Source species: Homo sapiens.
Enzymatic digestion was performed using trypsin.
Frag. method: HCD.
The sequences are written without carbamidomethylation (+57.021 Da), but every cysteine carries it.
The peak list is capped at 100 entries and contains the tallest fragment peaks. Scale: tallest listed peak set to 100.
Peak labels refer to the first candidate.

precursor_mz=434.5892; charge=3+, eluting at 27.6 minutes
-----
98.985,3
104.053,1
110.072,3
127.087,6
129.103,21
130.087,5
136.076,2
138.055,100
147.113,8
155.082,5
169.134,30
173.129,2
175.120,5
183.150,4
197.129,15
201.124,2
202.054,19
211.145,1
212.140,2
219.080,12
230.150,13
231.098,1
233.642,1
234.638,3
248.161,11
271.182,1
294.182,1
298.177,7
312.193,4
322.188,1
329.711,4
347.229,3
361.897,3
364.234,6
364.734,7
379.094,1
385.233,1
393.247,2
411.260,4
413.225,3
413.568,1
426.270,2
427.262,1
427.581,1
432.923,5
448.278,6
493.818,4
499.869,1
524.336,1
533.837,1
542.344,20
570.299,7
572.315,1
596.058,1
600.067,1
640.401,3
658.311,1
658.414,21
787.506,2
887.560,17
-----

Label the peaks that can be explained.
- y(1), 147.113
- y(2), 248.161
- y(3), 347.229
- y(4), 448.278
- y(6), 658.414
- y(6)++, 329.711
- y(8), 887.560
- y(9)++, 493.818
- y(10)++, 542.344
- y(10)+++, 361.897
- b(2), 219.080
- y(1)-H2O, 129.103
- y(1)-NH3, 130.087
- y(2)-H2O, 230.150
- y(6)-H2O, 640.401
- b(2)-CH4SO, 155.082
- PIT-H2O internal, 294.182
- PVT internal, 298.177
- PIT internal, 312.193
- PITV internal, 411.260
- PVTK internal, 426.270
- M immonium, 104.053

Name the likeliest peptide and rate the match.
AM(+15.99)PVTKPITVTK
P(correct): 0.99